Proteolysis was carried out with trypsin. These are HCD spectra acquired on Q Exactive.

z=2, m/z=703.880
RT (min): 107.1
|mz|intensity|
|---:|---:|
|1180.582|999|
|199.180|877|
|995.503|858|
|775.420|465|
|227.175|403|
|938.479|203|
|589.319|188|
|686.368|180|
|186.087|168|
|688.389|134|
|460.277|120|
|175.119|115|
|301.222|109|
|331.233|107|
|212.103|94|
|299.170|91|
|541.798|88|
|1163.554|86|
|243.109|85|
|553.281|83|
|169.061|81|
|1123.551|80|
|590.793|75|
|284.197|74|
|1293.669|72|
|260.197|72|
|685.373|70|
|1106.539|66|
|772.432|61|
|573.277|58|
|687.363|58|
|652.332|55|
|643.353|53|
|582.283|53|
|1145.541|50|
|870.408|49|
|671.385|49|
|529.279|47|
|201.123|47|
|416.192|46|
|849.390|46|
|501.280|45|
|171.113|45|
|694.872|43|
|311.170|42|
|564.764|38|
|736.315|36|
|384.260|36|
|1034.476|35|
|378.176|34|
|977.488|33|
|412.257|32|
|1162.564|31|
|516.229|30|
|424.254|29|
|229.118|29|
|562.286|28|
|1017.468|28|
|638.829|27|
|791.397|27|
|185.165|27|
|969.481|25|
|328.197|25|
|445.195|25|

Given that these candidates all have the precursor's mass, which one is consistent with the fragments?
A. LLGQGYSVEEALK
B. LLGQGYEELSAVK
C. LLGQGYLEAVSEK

A

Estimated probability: 0.99
Marked peaks:
y11	1180.582
a2	199.180
y9	995.503
y7	775.420
b2	227.175
y8	938.479
y5	589.319
internal-GQ	186.087
y6	688.389
y4	460.277
y3	331.233
internal-LGQ	299.170
y11-17	1163.554
internal-GQG	243.109
y10-18^2	553.281
y10	1123.551
y11^2	590.793
b3	284.197
y12	1293.669
y2	260.197
y10-17	1106.539
y11-17^2	582.283
internal-VE-28	201.123
internal-LG	171.113
parent-18^2	694.872
a4	384.260
y9-18	977.488
b4	412.257
y11-18	1162.564
internal-VE	229.118
y10^2	562.286
y12-17^2	638.829
internal-SVEE	445.195